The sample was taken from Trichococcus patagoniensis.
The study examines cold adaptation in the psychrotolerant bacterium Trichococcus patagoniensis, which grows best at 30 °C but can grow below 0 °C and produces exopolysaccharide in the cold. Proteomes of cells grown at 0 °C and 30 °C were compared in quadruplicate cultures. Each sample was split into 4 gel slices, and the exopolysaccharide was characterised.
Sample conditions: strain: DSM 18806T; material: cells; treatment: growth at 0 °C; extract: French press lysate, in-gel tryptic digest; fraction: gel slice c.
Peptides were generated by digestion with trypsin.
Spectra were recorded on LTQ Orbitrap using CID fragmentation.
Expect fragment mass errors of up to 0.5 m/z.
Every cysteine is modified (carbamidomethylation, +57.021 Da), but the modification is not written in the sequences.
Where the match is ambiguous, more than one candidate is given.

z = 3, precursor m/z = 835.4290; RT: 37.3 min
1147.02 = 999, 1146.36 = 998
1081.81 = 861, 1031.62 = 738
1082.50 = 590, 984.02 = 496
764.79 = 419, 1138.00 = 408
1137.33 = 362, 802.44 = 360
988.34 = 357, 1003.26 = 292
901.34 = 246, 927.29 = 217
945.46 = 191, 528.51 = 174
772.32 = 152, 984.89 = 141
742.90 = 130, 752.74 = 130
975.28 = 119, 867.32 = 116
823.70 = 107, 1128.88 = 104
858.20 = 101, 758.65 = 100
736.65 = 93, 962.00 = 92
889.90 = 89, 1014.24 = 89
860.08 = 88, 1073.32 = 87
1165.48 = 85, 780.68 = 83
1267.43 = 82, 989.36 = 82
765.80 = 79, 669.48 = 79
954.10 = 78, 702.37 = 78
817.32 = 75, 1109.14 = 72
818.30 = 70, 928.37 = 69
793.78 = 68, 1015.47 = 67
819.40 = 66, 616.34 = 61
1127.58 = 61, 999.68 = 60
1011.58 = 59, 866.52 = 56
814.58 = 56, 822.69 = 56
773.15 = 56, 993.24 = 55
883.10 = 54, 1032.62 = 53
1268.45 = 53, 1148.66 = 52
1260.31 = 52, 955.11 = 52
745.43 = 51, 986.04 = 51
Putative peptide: LVETGDGNDEHPILIEGVQEAIR [99%]
PTMs: none
Calculated mass: 2503.2554 Da
Share of listed intensity explained: 43%
Bond coverage: 12 of 22
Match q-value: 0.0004
Taxon: Trichococcus patagoniensis
Order not shown by the fragments: L1-V2, D6-N8, D9-H11, P12-I13, I15-E16, G17-V18, Q19-A21
Peak annotations:
y5 616.34
y12^2+ 669.48
y21^3+ 764.79
y7 772.32
y7 iso1 773.15
y14^2+ or b15^2+ 802.44
y15^2+ 860.08
b16^2+ 867.32
y8 or b9 901.34
y17^2+ or b18^2+ 945.46
y18^2+ 1003.26
y9 1014.24
y19^2+ 1031.62
y20^2+ 1081.81
b21^2+ 1109.14
y10 1127.58
y21^2+ 1147.02
b22^2+ 1165.48